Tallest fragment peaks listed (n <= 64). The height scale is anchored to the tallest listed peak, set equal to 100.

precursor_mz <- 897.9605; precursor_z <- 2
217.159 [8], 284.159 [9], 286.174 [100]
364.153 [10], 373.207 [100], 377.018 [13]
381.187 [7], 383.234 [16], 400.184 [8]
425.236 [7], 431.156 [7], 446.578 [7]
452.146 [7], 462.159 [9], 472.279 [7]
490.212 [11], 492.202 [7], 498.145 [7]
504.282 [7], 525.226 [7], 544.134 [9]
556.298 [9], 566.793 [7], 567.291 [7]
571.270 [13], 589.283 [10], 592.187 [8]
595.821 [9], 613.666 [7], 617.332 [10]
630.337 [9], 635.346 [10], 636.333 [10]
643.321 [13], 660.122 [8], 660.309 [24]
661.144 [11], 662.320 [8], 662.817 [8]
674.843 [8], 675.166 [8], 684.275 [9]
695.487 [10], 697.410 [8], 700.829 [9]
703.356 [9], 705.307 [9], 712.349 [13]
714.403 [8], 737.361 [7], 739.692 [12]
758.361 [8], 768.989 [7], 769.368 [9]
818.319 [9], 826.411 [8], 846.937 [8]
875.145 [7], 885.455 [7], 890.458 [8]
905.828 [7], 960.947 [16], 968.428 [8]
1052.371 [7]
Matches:
- DTVSSVAKTAAEYVSPVA (prob. 90%)
PTMs: none
Precursor error: +1.0 ppm
Share of listed intensity explained: 42%
Cleavages seen: 7 of 17
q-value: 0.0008
Source protein: Seed biotin-containing protein SBP65 (LOC101504303, A0A1S2XET4)
Precursor neutral mass: 1793.906 Da
Order not shown by the fragments: D1-S5, K8-E12, P16-A18
Fragment assignments: y4 373.207 | y3 286.174 | b7 660.309 | b6-H2O 571.270 | b5 490.212 | y6 635.346 | b6 589.283 | y6-H2O 617.332 | internal VSP 284.159 | b14-NH3++ 703.356 | b13++ 13C 662.817 | b13++ 662.320 | y5 472.279

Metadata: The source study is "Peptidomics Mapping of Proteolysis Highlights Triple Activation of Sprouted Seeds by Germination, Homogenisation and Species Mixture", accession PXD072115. The study examines how germination, homogenisation of sprouts and co-incubation of homogenates from different species enhance proteolysis of seed proteins. Peptides released from chickpea, lentil, mung bean and broccoli were profiled in soaked seeds, sprouted seeds, and homogenised sprouts incubated alone or mixed with other species. Data were collected on timsTOF Pro.